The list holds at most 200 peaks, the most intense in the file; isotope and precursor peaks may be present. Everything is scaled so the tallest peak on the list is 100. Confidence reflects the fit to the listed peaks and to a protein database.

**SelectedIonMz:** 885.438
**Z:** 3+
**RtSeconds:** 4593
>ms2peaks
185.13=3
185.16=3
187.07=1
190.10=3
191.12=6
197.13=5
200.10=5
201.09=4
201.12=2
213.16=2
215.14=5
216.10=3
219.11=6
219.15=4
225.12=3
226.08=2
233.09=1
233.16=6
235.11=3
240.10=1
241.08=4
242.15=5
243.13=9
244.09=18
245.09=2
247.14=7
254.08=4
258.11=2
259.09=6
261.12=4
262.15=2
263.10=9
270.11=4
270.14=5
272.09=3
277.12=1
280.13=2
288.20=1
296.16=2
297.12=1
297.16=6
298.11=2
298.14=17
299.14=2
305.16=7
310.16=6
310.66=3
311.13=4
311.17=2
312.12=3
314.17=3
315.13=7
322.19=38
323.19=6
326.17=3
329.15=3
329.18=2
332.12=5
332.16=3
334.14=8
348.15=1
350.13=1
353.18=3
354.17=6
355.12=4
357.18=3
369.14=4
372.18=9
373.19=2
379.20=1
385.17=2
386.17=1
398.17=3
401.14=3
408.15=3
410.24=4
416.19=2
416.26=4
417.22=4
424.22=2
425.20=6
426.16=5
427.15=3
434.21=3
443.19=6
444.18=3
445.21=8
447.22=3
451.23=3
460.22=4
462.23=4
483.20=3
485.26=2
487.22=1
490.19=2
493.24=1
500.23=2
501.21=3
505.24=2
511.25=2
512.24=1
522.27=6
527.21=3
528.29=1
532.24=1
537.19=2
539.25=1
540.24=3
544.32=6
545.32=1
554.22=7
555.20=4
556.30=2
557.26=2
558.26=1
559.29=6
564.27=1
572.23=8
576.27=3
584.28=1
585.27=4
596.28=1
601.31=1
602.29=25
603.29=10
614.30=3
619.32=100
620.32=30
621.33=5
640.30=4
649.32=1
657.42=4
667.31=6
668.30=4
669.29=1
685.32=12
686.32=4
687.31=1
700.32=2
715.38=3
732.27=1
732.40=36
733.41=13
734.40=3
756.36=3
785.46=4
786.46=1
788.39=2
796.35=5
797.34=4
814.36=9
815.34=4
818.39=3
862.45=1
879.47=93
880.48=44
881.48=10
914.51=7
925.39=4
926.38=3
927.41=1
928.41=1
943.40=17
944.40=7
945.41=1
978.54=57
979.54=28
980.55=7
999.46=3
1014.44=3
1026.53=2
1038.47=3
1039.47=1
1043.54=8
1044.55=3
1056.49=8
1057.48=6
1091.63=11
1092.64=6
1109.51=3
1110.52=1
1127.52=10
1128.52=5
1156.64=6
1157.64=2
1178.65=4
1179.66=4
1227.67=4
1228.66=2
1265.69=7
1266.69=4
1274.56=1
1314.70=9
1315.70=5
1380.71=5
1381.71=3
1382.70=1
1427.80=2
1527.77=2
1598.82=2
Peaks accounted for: 322.19 y2+, 451.23 y3+, 522.27 y4+, 619.32 y5+, 310.16 y5++, 732.40 y6+, 879.47 y7+, 978.54 y8+, 1091.63 y9+, 1178.65 y10+, 1265.69 y11+, 1380.71 y12+, 1598.82 y14+, 244.09 b3+, 443.19 b5+, 572.23 b6+, 685.32 b7+, 814.36 b8+, 943.40 b9+, 1056.49 b10+, 1127.52 b11+, 305.16 y2-NH3+, 434.21 y3-NH3+, 505.24 y4-NH3+, 601.31 y5-H2O+, 602.29 y5-NH3+, 715.38 y6-NH3+, 862.45 y7-NH3+, 226.08 b3-H2O+, 355.12 b4-NH3+, 426.16 b5-NH3+, 554.22 b6-H2O+, 555.20 b6-NH3+, 667.31 b7-H2O+, 796.35 b8-H2O+, 925.39 b9-H2O+, 926.38 b9-NH3+, 1038.47 b10-H2O+, 1109.51 b11-H2O+, 216.10 a3+, 185.13 internal IA, 185.16 internal LV-CO, 187.07 internal AD, 191.12 internal AF-CO, 200.10 internal QA, 201.09 internal AE, 201.12 internal SL, 213.16 internal LV, 215.14 internal EL-CO, 219.11 internal AF, 219.15 internal VF-CO, 225.12 internal EL-H2O, 235.11 internal FD-CO, 241.08 internal EE-H2O, 243.13 internal EL, 247.14 internal VF, 259.09 internal EE, 263.10 internal FD, 277.12 internal EF, 280.13 internal PAE-H2O, 296.16 internal AEL-H2O, 298.14 internal PAE, 311.13 internal QAE-H2O, 314.17 internal AEL, 315.13 internal ADQ, 329.15 internal QAE, 332.12 internal FDS-H2O, 334.14 internal AFD, 348.15 internal AEF, 350.13 internal FDS, 386.17 internal ADQA, 445.21 internal PAEF, 447.22 internal IAFD, 485.26 internal LEEI, 245.09 b3+ M+1, 299.14 internal PAE M+1, 310.66 y5++ M+1, 323.19 y2+ M+1, 603.29 y5-NH3+ M+1, 620.32 y5+ M+1, 621.33 y5+ M+2, 733.41 y6+ M+1, 734.40 y6+ M+2, 880.48 y7+ M+1, 881.48 y7+ M+2, 944.40 b9+ M+1, 945.41 b9+ M+2, 979.54 y8+ M+1, 980.55 y8+ M+2, 1039.47 b10-H2O+ M+1, 1057.48 b10+ M+1, 1092.64 y9+ M+1, 1110.52 b11-H2O+ M+1, 1128.52 b11+ M+1, 1179.66 y10+ M+1, 1266.69 y11+ M+1, 1381.71 y12+ M+1, 1382.70 y12+ M+2
Sequence: GADQAELEEIAFDSSLVFIPAEFR
Probability: 99%
Close rivals: none
Modified residues: none; Theoretical neutral mass: 2653.2912 Da; Intensity explained: 74%; Backbone bonds with an ion: 19 of 23; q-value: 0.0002; Order not shown by the fragments: G1-D3, Q4-A5, F23-R24

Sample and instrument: Sample source (organism): Homo sapiens. Sample details: material: skin, hip. Proteins were subjected to digestion with trypsin. For these measurements the instrument was LTQ Orbitrap Velos.